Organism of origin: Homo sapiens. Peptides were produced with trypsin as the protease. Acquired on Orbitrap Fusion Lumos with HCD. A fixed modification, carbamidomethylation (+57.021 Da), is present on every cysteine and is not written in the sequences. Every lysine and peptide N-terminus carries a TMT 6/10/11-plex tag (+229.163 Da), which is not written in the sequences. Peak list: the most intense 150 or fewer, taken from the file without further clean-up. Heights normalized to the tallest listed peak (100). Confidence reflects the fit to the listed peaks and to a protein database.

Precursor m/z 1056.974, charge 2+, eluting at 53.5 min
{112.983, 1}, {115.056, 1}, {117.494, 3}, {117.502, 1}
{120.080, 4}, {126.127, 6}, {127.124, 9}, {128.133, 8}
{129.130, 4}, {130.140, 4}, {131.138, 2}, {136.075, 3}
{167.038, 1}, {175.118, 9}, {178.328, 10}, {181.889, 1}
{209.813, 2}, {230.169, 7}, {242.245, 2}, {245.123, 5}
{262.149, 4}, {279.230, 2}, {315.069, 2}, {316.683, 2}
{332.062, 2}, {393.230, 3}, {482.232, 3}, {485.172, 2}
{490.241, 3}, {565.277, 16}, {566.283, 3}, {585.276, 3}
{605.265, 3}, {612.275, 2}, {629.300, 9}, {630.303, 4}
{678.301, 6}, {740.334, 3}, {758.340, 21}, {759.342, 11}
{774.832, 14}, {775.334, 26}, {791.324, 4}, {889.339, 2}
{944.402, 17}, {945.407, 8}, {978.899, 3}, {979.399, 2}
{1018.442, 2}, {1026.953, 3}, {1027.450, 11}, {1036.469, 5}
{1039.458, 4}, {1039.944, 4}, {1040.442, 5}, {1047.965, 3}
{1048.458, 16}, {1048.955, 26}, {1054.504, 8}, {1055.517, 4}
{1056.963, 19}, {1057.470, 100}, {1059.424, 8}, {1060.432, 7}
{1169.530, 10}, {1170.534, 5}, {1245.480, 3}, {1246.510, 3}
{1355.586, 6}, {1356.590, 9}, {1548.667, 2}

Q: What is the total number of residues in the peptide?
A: 16 amino acid residues.

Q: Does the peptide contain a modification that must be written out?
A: None.

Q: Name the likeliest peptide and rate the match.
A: YGDFRADDADEFGYSR
Match confidence: 0.99

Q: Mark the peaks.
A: 120.080 (imm F), 126.127 (reporter), 127.124 (reporter), 128.133 (reporter), 129.130 (reporter), 130.140 (reporter), 131.138 (reporter), 136.075 (imm Y), 175.118 (y(1)), 230.169 (whole tag), 245.123 (y(2)-NH3), 262.149 (y(2)), 393.230 (b(1)), 482.232 (y(4)), 565.277 (b(3)), 566.283 (b(3) isotope), 585.276 (b(8)++), 612.275 (y(5)-NH3), 629.300 (y(5)), 630.303 (y(5) isotope), 678.301 (b(10)++), 740.334 (y(6)-H2O), 758.340 (y(6)), 759.342 (y(6) isotope), 774.832 (y(13)++), 775.334 (y(13)++ isotope), 944.402 (y(8)), 945.407 (y(8) isotope), 1047.965 (parent-H2O++), 1048.458 (parent-NH3++), 1048.955 (parent-NH3++ isotope), 1054.504 (b(7)), 1056.963 (parent++), 1059.424 (y(9)), 1060.432 (y(9) isotope), 1169.530 (b(8)), 1170.534 (b(8) isotope), 1245.480 (y(11)), 1355.586 (b(10)), 1356.590 (b(10) isotope), 1548.667 (y(13))

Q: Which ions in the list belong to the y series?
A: y1, y2, y4, y5, y6, y8, y9, y11 and y13.